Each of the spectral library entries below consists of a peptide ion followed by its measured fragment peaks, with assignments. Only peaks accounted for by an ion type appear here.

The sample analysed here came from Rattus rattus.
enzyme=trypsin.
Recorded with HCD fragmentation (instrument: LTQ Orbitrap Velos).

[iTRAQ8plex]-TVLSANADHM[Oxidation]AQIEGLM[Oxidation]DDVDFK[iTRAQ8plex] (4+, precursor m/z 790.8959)
102.055	9	immonium E
110.071	24	immonium H
305.208	16	cleaved tag
376.155	8	int LM[Oxidation]D
378.097	35	int M[Oxidation]DD
406.257	18	b1+
451.315	100	y1+
487.316	8	b2-H2O+
505.325	25	b2+
598.383	77	y2+
607.325	36	b9++
618.408	22	b3+
680.842	42	b10++
705.440	9	b4+
707.846	8	b11-NH3++
713.410	78	y3+
716.362	41	b11++
716.863	43	b11++ 13C
771.382	10	b12-H2O++
771.884	11	b12-NH3++
780.390	75	b12++
780.892	93	b12++ 13C
812.489	15	y4+
836.941	10	b13++
872.506	6	b6-H2O+
901.458	14	b14++
921.453	10	b15-NH3++
927.513	8	y5+
929.970	19	b15++
930.469	41	b15++ 13C
961.558	8	b7+
1042.535	15	y6+
1076.589	27	b8+
Chance of being right: 99%